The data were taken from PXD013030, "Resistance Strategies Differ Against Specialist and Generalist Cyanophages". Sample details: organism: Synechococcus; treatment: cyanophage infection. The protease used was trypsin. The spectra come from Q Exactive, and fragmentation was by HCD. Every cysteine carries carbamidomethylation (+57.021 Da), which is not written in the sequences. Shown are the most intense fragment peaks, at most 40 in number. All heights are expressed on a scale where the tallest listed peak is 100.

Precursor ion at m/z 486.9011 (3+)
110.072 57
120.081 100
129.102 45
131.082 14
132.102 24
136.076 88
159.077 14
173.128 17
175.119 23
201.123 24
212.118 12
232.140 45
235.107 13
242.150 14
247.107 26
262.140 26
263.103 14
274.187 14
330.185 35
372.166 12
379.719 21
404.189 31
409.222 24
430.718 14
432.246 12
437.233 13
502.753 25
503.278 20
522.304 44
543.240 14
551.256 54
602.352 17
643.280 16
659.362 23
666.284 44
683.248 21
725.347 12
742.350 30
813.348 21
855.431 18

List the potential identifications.
  QYYMDVHIAYR (prob. 0.99)

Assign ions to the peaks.
110.07,immonium H
136.08,immonium Y
175.12,y1
330.19,y5(2+)
379.72,y6(2+)
409.22,y3
437.23,y7(2+)
502.75,y8(2+)
522.30,y4
659.36,y5
683.25,b5-H2O